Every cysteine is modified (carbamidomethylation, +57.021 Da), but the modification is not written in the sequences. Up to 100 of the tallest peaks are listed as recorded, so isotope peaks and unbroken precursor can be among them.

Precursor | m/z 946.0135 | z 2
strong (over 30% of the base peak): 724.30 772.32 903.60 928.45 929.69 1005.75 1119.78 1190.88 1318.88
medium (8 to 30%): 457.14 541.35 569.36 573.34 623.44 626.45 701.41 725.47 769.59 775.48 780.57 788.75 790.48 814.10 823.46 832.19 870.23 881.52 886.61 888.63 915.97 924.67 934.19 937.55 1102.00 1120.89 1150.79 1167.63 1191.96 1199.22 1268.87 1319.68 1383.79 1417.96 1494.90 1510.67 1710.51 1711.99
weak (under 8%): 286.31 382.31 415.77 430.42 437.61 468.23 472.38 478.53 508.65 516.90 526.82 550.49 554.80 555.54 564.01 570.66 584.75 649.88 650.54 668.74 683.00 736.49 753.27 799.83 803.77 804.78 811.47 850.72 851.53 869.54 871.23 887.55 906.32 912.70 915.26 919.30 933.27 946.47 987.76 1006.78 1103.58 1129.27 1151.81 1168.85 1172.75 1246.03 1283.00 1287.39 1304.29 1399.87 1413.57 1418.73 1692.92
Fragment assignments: 772.32 b8, 1318.88 y12, 1005.75 y9, 1119.78 y10, 724.30 y6, 1190.88 y11, 573.34 b6, 1167.63 b12, 1417.96 y13, 1120.89 y10 isotope, 1191.96 y11 isotope, 788.75 y15²⁺, 888.63 y17²⁺, 1510.67 b15, 1268.87 b13, 886.61 b9, 725.47 y6 isotope, 1150.79 b12-NH3, 832.19 y16²⁺, 701.41 b7, 623.44 y5, 1151.81 b12-NH3 isotope, 869.54 b9-NH3, 1692.92 b17-H2O, 1172.75 y11-H2O, 887.55 b9 isotope, 1399.87 y13-H2O, 987.76 y9-H2O, 555.54 b6-H2O, 1006.78 y9 isotope
First choice: DISSAVQANPALTELSLR[Label:13C(6)]
Reliability: near certain, 99%
Other possibilities: n/a
Monoisotopic mass: 1890.0154 Da
Precursor mass error: -1.6 ppm
Share of listed intensity explained: 45%
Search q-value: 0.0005
Protein: Ribonuclease inhibitor (Rnh1, Q91VI7)
Protein positions: 42-59
Species: Mus musculus
Stretches of unproven order: S4-A5, P10-L12, E14-L15, S16-R18

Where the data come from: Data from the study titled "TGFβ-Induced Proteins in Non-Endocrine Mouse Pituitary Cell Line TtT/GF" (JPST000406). Species of origin: Mus musculus. Sample details: strain: TtT/GF; material: cultured cells; silac mix: vehicle (light) and SB431542 TGFβ receptor I inhibitor (heavy); fraction: fraction 7. The proteins underwent trypsin digestion. Measured on LTQ Orbitrap. Fragment tolerance: 0.5 m/z.